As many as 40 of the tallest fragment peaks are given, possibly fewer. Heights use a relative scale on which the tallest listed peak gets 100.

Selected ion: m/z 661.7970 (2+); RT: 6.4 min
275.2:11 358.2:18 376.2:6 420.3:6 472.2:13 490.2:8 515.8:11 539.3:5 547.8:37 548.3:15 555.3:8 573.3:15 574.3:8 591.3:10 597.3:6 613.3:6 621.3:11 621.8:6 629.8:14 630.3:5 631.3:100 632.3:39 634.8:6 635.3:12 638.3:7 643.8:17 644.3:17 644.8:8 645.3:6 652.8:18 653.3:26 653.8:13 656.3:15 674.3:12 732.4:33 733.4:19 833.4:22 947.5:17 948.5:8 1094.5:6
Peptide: EVM(ox)NTTPDGSGAK 99%
Modified residues: oxidation on M3
From protein: Vacuolar protein sorting/targeting protein VPS10 (PEP1, P32319)
Taxon: Saccharomyces cerevisiae
Precursor neutral mass: 1321.579 Da
Peak identities: y_7+ = 631.3, y_7+ isotope = 632.3, y_11++ = 547.8, y_8+ = 732.4, y_9+ = 833.4, y_8+ isotope = 733.4, b_3-H2O+ = 358.2, prec-H2O++ = 652.8, y_10+ = 947.5, b_5-H2O+ = 573.3, b_4-H2O+ = 472.2, b_6-H2O+ = 674.3, y_3+ = 275.2, b_5+ = 591.3, y_10+ isotope = 948.5, b_4+ = 490.2, b_3+ = 376.2, y_7-H2O+ = 613.3, y_12++ = 597.3, y_11+ = 1094.5

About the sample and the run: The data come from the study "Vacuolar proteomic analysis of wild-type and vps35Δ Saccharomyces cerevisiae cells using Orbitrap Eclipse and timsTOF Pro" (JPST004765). The sample originates from Saccharomyces cerevisiae. The sample: strain: BY4741; material: isolated vacuoles; genotype: wild type; time: stationary phase. Digest: trypsin. Fragment tolerance: 0.5 m/z.